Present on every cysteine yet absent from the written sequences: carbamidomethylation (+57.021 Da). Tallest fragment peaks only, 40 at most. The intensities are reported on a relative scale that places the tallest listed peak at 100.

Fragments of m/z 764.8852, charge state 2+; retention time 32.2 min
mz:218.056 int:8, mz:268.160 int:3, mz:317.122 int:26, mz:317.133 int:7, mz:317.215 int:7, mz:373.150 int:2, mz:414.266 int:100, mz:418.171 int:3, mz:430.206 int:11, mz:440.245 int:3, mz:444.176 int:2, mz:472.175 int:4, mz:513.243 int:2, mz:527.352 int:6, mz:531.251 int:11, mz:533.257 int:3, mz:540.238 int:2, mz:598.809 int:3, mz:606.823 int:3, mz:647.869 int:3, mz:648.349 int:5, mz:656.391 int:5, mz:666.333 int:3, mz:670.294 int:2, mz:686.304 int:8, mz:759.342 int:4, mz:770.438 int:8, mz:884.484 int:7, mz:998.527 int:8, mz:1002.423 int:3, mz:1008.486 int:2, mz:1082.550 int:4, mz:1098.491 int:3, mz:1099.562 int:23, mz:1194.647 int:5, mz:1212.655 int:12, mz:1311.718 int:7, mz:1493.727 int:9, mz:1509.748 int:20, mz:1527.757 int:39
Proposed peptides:
1. GCVLTNNNEIPVAK (prob. 0.99)
PTMs: only the fixed ones
Chemical formula: C64H109N19O22S
Monoisotopic mass: 1527.7715 Da
Precursor error: -10.3 ppm
Cleavages seen: 10 of 13
Measured neutral mass: 1527.756 Da
Order not fixed by the main ion series: G1-C2, V12-K14
Ions assigned: {"218.056": "b2", "317.133": "b3", "317.215": "y3", "414.266": "y4", "430.206": "b4", "472.175": "int(NNNE)", "513.243": "b5-H2O", "527.352": "y5", "531.251": "b5", "606.823": "y11^2+", "656.391": "y6", "759.342": "b7", "770.438": "y7", "884.484": "y8", "998.527": "y9", "1002.423": "b9", "1082.550": "y10-NH3", "1098.491": "b10-NH3", "1099.562": "y10", "1194.647": "y11-H2O", "1212.655": "y11", "1311.718": "y12"}

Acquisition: Digestion enzyme: trypsin.